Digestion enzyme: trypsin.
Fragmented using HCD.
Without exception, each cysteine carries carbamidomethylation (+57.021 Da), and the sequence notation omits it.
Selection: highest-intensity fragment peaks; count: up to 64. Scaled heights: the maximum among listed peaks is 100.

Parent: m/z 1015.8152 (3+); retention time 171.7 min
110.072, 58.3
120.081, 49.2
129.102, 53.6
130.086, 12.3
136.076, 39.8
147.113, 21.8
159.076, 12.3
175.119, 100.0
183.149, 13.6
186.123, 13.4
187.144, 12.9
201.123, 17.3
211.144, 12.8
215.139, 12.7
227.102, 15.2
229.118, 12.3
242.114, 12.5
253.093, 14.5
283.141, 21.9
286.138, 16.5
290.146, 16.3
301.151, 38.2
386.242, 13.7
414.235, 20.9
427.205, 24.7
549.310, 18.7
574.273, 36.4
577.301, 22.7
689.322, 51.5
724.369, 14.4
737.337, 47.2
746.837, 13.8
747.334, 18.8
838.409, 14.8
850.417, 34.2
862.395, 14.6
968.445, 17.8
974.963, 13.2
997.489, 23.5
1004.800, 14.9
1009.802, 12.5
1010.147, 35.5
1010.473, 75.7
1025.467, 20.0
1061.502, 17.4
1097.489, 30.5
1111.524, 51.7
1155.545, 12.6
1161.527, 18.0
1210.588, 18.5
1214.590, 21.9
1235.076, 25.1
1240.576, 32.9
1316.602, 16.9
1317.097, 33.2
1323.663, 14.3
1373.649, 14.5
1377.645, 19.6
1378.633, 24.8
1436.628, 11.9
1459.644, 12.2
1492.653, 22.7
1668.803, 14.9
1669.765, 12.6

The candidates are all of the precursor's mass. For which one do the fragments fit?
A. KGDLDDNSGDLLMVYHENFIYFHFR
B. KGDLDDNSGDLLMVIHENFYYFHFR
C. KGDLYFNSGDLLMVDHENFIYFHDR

It is C, KGDLYFNSGDLLMVDHENFIYFHDR.

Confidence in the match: 99%
Peak annotations:
110.072  Imm-H
120.081  Imm-F
136.076  Imm-Y
175.119  y1
186.123  b2
201.123  int(DL-CO)
229.118  int(DL)
253.093  int(DH)
283.141  b3-H2O
286.138  int(GDL)
290.146  y2
301.151  b3
386.242  a4
414.235  b4
427.205  y3
574.273  y4
577.301  b5
689.322  y10++
724.369  b6
737.337  y5
746.837  y11++
747.334  y11++ iso1
838.409  b7
850.417  y6
974.963  y15++
997.489  y7
1009.802  p-H2O+++
1010.147  p-NH3+++
1010.473  p-NH3+++ iso1
1097.489  b10
1111.524  y8
1161.527  y19++
1210.588  b11
1235.076  y20++
1240.576  y9
1316.602  y21++
1317.097  y21++ iso1
1323.663  b12
1377.645  y10
1378.633  b23++
1492.653  y11
1668.803  b15